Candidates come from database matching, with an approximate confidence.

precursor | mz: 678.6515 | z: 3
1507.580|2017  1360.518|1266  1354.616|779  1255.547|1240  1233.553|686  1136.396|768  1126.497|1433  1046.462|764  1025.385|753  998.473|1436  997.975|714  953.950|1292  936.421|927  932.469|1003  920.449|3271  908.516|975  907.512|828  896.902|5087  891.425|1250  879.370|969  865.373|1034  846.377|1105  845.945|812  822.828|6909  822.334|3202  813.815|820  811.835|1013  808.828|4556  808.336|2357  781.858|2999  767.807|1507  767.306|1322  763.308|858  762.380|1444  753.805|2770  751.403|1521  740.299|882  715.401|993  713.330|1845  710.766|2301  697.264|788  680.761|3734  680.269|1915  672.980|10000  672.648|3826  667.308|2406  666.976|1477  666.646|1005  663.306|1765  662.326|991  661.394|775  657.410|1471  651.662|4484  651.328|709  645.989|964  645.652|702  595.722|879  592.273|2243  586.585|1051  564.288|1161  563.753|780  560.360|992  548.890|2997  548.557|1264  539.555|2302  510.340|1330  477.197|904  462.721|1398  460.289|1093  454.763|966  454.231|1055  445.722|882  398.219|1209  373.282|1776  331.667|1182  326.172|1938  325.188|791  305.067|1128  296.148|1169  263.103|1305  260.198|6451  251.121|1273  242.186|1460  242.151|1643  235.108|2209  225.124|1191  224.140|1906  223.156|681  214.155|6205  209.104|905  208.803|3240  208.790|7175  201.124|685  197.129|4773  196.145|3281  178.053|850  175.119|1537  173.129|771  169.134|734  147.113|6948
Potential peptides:
1) QLTEHAVEGDC[Carbamidomethyl]DFHILK, carrying a sodium ion in place of a proton (+21.982 Da) at an undetermined site | fairly confident
Source protein: Alpha-2-HS-glycoprotein (Ahsg, P29699) | Species: Mus musculus | Observed mass: 2032.933 Da
Peak identities:
y1	147.11
HA internal	209.10
a2	214.16
b2-H2O	224.14
b2-NH3	225.12
DF-CO internal	235.11
b2	242.15
y2-H2O	242.19
y2	260.20
DF internal	263.10
b5-H2O²⁺	296.15
b3-H2O	325.19
b3-NH3	326.17
b6-H2O²⁺	331.67
y3	373.28
FHI internal	398.22
b8-H2O²⁺	445.72
b4-H2O	454.23
y4	510.34
y9²⁺	563.75
b5-NH3	592.27
y5	657.41
b6-H2O	662.33
b6-NH3	663.31
p-H2O³⁺	672.65
p-NH3³⁺	672.98
b12-H2O²⁺	680.27
b12-NH3²⁺	680.76
y12²⁺	713.33
b13-H2O²⁺	753.81
b7-NH3	762.38
y13²⁺	781.86
b14-H2O²⁺	822.33
b14-NH3²⁺	822.83
y14²⁺	846.38
b15-NH3²⁺	879.37
b8-NH3	891.43
y15²⁺	896.90
y7	932.47
y9	1126.50
y10	1255.55
y11	1354.62
b12-NH3	1360.52
b13-NH3	1507.58

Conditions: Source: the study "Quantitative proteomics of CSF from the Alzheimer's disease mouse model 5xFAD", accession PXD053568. The analysed material came from Mus musculus. Experimental condition: material: cerebrospinal fluid. Proteins were proteolysed with trypsin. The spectra come from Q Exactive HF, and fragmentation was by HCD.